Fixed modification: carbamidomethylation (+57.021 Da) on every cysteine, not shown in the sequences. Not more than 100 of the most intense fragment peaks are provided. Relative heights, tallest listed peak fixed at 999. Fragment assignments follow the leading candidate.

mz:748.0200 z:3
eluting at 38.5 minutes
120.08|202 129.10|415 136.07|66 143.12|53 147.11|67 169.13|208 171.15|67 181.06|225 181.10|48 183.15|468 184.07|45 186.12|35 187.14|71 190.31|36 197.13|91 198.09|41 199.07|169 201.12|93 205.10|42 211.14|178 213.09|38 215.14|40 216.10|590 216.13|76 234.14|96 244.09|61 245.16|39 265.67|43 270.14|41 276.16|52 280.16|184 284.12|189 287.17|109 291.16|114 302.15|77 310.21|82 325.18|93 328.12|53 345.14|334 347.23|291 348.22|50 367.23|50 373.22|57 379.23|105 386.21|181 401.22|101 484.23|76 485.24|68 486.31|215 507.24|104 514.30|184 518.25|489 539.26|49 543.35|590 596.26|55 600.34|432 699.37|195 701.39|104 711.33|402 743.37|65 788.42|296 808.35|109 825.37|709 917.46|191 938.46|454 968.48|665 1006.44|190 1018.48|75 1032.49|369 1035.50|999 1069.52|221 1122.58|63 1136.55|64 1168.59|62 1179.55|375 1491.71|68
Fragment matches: 147.11 is y1 +K, 234.14 is y2 +S, 291.16 is y3 +G, 507.24 is y5 +SE, 711.33 is y7 +GF, 825.37 is y8 +N, 938.46 is y9 +L, 1035.50 is y10 +P, 518.25 is y10++, 1136.55 is y11 +T, 216.10 is b2 +SQ, 345.14 is b3 +E, 1006.44 is b9, 129.10 is y1-H2O, 216.13 is y2-H2O, 808.35 is y8-NH3, 1018.48 is y10-NH3, 198.09 is b2-H2O, 199.07 is b2-NH3, 284.12 is internal-PAD, 325.18 is internal-PLN, 484.23 is internal-PADVT, 120.08 is F immonium, 136.07 is Y immonium
Match: SQEYSKPADVTPLNGFSEGSK via the M+1 peak (0.90)
Modifications: none; Formula: C97H149N25O36; Matched intensity: 45%; Bonds covered: 12 of 20; Protein: Microtubule-associated protein 1B (MAP1B, P46821); Species: Homo sapiens; Measured neutral mass: 2241.038 Da (M+1 peak)
Apparently also in the isolation window: EPVVTPQDLEGPGR [z=2] - 386.21 is y4, 743.37 is y7, 968.48 is y9, 1069.52 is y10, 1168.59 is y11

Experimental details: In terms of species, the sample is from Homo sapiens. MS/MS fragmentation: HCD.